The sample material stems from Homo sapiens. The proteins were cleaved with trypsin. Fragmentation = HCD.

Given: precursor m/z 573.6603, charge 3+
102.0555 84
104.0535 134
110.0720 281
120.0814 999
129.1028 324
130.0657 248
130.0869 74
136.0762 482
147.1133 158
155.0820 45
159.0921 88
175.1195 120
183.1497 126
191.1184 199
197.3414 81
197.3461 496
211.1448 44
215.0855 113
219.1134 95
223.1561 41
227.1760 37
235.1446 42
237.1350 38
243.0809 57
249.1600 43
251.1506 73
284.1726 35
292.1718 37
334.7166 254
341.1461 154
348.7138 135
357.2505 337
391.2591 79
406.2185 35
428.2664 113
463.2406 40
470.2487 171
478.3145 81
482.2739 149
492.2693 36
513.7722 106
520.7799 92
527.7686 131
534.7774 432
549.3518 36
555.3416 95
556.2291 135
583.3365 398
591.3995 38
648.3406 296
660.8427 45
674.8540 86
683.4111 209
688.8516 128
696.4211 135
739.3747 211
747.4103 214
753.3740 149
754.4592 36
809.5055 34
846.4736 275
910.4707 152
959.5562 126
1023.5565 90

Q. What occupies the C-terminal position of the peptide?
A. Lysine (K).

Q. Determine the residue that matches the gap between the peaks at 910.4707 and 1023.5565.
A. The match is leucine or isoleucine (L/I): gap 113.0858, residue mass 113.0841.

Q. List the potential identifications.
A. FAKVHILYVGSM[+15.9949]PLK
Confidence: confident, 99%
Runners-up: none

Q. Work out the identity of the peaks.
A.
147.1133  y1
357.2505  y3
648.3406  y6
747.4103  y7
910.4707  y8
1023.5565  y9
219.1134  b2
583.3365  b5
292.1718  b5^2
696.4211  b6
348.7138  b6^2
809.5055  b7
129.1028  y1-18
130.0869  y1-17
683.4111  y7-64
846.4736  y8-64
959.5562  y9-64
428.2664  b4-18
191.1184  a2
555.3416  a5
183.1497  internal-PL-28
211.1448  internal-PL
223.1561  internal-HI-28
227.1760  internal-IL
237.1350  internal-VH
251.1506  internal-HI
478.3145  internal-KVHI
104.0535  immonium M
110.0720  immonium H
120.0814  immonium F
136.0762  immonium Y

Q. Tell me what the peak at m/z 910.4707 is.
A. Identity of m/z 910.4707: y8 - the last 8 residues (YVGSMPLK), charge 1+.

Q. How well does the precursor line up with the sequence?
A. Theoretical m/z 573.6603; mass error +0.1 ppm.

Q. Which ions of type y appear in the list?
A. y1, y3, y6, y7, y8 and y9.

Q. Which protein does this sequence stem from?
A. Exosome complex component CSL4 (EXOSC1, Q9Y3B2), residues 82 to 96.